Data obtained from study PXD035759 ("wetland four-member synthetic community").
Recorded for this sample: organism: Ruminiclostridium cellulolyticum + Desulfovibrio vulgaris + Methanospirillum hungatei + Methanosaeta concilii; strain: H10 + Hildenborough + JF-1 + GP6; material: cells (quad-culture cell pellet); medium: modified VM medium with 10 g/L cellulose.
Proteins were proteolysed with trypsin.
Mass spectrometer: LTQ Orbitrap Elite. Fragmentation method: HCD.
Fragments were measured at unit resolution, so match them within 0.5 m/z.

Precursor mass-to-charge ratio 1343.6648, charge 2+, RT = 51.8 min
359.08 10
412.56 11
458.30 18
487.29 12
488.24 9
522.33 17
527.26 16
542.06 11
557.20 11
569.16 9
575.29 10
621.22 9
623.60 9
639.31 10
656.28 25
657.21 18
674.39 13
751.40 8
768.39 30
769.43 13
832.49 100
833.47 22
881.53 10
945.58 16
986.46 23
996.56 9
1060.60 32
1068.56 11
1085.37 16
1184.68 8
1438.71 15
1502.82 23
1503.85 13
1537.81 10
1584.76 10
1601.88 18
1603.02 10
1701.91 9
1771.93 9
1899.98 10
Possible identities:
- DNEESVIQAVVGNATVDIPNVM(ox)VEK - very high, 99%
Mods: oxidation on M22; Mass error: -0.6 ppm; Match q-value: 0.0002; Protein match: Trigger factor (tig, B8I8F4); Protein positions: 286-310; Taxon: Ruminiclostridium cellulolyticum; Observed mass: 2685.315 Da
Assigned peaks: y4 at 522.33, y7 at 832.49, y8 at 945.58, y9 at 1060.60, y14 at 1502.82, y15 at 1601.88, y17 at 1771.93, y18 at 1899.98, b3 at 359.08, b4 at 488.24, b5 at 575.29, b6 at 674.39, b9 at 986.46, b11 at 1184.68, y15-NH3 at 1584.76, b5-H2O at 557.20, b6-H2O at 656.28, b10-NH3 at 1068.56, y7 isotope at 833.47, y14 isotope at 1503.85, y15 isotope at 1603.02